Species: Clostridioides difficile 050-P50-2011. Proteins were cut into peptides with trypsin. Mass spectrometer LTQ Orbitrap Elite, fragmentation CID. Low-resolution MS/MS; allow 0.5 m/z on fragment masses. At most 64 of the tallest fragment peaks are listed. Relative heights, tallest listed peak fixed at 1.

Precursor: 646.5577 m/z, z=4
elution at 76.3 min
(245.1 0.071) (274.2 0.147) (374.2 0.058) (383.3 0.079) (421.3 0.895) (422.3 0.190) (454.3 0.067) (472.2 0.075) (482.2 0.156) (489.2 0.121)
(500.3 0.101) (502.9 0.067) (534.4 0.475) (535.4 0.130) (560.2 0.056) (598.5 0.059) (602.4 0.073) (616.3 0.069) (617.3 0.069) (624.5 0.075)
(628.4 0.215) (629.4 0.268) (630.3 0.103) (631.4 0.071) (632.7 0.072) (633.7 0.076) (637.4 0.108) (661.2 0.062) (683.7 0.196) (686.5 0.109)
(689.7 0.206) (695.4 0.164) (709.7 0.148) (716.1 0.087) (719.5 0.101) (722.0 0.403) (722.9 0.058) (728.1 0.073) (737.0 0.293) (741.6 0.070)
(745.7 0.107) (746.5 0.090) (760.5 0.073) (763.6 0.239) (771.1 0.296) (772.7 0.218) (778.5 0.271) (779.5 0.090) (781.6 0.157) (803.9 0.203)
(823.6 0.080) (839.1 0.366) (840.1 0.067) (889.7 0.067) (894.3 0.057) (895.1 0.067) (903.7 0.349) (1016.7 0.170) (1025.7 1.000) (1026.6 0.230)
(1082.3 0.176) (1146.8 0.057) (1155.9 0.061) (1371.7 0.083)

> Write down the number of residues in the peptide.
22 residues in total.

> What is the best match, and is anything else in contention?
{"ETSTVTDEIHYLTADEEDLFVR": "99%"}

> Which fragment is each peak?
274.2 (y2+), 421.3 (y3+), 422.3 (y3+ 13C), 454.3 (y7++), 500.3 (b5-H2O+), 534.4 (y4+), 535.4 (y4+ 13C), 686.5 (b12-H2O++), 689.7 (y17+++), 695.4 (b12++), 737.0 (b13-H2O++), 745.7 (b13++), 760.5 (y6-H2O+), 772.7 (b14-H2O++), 778.5 (y6+), 779.5 (y6+ 13C), 781.6 (b14++), 839.1 (b15++), 903.7 (b16++), 1016.7 (b18-H2O++), 1025.7 (b18++), 1082.3 (b19++), 1371.7 (b12-H2O+)